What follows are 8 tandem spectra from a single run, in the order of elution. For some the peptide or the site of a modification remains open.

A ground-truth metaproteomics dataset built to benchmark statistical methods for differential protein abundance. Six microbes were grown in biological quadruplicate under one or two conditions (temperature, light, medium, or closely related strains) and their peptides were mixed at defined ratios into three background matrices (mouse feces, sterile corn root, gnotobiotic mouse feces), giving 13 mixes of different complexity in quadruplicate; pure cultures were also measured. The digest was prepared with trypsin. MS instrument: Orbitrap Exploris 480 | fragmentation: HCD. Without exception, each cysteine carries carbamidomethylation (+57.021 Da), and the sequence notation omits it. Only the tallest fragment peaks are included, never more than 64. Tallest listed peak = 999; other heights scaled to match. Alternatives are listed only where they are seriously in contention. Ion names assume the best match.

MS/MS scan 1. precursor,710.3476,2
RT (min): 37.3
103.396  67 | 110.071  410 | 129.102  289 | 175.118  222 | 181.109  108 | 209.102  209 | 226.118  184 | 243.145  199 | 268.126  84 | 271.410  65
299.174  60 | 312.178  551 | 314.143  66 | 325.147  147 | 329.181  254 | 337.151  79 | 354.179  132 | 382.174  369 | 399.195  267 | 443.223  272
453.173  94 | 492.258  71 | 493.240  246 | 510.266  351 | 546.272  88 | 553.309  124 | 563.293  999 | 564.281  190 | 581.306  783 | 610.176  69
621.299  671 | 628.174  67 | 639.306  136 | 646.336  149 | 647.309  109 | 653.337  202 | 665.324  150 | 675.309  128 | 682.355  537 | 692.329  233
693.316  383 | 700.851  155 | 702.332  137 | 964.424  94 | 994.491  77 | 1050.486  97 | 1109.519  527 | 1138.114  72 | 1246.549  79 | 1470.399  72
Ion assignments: none made
Match: unassigned

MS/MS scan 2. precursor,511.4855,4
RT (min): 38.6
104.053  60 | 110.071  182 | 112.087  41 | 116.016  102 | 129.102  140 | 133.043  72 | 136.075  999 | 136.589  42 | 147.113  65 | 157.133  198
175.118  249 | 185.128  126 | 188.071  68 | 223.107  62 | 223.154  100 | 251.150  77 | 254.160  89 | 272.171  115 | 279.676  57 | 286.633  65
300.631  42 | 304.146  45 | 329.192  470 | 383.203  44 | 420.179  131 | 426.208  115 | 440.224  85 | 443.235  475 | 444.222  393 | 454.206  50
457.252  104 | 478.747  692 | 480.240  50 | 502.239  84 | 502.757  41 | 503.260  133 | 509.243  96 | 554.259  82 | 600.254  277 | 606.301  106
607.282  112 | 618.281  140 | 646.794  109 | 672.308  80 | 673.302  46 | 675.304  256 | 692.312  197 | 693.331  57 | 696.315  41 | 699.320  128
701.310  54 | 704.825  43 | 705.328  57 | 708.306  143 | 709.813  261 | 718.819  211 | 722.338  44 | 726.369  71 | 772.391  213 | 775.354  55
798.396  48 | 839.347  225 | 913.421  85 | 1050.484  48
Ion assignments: none made
Match: no confident match

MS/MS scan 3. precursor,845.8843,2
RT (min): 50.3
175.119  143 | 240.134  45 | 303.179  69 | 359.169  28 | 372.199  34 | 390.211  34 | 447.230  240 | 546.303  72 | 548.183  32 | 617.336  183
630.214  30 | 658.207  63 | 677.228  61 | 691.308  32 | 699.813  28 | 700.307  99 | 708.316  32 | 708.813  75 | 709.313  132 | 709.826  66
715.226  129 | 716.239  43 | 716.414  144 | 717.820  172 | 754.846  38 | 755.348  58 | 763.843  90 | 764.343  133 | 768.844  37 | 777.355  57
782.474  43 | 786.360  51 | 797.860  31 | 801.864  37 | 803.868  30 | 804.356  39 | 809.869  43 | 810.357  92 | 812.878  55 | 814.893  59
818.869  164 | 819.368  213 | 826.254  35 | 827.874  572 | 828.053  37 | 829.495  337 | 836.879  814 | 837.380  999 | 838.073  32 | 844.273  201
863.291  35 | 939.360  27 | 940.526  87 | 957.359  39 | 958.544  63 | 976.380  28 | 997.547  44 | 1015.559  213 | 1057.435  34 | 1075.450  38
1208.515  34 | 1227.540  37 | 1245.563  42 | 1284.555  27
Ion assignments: none made
Match: none found

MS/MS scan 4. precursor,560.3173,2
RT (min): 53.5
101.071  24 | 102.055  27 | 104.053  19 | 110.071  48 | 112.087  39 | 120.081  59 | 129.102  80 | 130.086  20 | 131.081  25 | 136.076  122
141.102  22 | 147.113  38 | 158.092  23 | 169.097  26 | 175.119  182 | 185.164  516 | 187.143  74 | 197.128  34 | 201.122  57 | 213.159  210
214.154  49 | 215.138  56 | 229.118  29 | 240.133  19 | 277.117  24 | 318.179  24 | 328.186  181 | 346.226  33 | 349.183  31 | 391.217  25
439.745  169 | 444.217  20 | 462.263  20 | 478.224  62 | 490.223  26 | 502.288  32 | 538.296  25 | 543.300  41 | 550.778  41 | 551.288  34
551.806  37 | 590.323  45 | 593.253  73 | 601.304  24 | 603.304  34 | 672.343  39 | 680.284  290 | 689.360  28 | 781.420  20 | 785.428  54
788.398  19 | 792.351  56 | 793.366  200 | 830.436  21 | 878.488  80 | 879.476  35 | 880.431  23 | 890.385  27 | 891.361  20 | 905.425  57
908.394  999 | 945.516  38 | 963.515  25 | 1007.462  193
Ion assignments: none made
Match: unidentified
Seems to contain ions of: IVDLSDESSR, charge 2, m/z 560.78; its peaks: y1 175.12, b2 213.16, b3 328.19, y3 349.18, y4 478.22, y5 593.25, y6 680.28, y7 793.37, y8 908.39, y9 1007.46

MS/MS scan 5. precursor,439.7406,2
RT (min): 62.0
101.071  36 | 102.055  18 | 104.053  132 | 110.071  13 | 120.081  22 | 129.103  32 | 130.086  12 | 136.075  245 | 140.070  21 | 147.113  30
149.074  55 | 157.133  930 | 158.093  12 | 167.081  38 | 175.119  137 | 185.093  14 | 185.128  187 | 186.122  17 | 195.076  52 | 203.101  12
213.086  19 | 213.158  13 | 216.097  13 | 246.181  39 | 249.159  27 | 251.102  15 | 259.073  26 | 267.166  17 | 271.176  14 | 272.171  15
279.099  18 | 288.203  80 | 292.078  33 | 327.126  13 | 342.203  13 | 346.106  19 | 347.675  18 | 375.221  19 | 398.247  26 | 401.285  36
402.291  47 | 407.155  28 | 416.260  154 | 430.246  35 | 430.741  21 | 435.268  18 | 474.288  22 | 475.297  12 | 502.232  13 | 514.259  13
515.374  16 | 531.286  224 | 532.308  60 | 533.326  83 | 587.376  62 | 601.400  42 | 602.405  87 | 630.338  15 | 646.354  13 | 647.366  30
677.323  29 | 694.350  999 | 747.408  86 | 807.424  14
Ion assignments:
- 101.07: imm Q
- 136.08: imm Y
- 157.13: a2
- 158.09: y1-NH3
- 175.12: y1
- 185.13: b2
- 251.10: internal YD-CO
- 271.18: y2-NH3
- 279.10: internal YD
- 288.20: y2
- 347.68: y5^2
- 398.25: y3-H2O
- 407.16: internal YDQ
- 416.26: y3
- 514.26: y4-NH3
- 531.29: y4
- 677.32: y5-NH3
- 694.35: y5
Match: AIYDQLR
Reliability: 50%
Also possible: ALYDQIR, 50%
These differ only by I and L, which have the same mass.

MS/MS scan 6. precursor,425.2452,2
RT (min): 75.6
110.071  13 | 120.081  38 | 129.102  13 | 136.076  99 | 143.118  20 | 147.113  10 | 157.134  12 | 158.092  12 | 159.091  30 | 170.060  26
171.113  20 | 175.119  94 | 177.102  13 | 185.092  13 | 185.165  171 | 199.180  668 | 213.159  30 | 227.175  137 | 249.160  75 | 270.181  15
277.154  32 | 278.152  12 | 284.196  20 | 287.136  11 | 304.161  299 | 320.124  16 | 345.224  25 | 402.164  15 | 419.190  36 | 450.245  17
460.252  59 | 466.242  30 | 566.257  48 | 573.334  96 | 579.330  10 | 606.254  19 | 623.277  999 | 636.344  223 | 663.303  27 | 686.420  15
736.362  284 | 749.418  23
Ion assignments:
- 136.08: imm Y
- 158.09: y1-NH3
- 175.12: y1
- 249.16: a2
- 270.18: internal IVG
- 277.15: b2
- 287.14: y2-NH3
- 304.16: y2
- 460.25: y4
- 573.33: y5
- 686.42: y6
Match: YIIVGER
Reliability: 80%
Also possible: something unlisted, 20%
Another precursor seems to contribute: LLGFDER, charge 2, m/z 425.23; its peaks: b2 227.18, b3 284.20, y3 419.19, y4 566.26, y5 623.28, y6 736.36

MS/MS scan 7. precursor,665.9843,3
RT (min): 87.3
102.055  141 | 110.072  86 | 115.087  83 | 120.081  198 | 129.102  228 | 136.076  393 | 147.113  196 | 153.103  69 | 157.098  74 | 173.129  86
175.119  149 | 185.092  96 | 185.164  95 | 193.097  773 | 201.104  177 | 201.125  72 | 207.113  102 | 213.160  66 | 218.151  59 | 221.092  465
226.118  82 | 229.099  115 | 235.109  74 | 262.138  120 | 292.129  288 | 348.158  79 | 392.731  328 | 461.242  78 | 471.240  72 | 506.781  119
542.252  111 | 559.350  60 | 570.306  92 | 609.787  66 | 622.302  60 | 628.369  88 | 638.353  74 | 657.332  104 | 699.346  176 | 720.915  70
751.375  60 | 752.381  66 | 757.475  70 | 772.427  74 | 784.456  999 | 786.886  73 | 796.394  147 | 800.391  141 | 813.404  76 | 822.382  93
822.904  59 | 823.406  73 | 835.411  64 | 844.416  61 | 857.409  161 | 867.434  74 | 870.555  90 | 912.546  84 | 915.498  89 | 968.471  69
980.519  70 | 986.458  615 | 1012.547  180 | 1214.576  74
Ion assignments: none made
Match: none found
Seems to contain ions of: YAVHVETGEPMPQALLDK, charge 3, m/z 666.67; its peaks: y1 147.11, b2 235.11, y2 262.14, b5 570.31, b6 699.35, y7 784.46, b7 800.39, y8 915.50, b9 986.46, y9 1012.55

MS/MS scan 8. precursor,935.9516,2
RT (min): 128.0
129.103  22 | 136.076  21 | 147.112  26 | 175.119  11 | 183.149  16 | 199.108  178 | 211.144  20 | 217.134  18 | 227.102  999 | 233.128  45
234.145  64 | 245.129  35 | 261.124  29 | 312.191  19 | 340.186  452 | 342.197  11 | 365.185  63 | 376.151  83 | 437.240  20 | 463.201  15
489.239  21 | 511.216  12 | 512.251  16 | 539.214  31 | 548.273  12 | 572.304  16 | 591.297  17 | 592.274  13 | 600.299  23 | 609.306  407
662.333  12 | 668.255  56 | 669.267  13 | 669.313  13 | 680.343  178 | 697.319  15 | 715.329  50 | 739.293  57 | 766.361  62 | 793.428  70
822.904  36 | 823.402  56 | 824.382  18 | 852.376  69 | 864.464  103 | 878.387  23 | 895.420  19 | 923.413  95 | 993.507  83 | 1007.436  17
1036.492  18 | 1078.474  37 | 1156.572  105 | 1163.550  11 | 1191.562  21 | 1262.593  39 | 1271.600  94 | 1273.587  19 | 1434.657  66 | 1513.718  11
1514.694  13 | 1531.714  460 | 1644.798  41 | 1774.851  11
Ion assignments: none made
Match: no confident match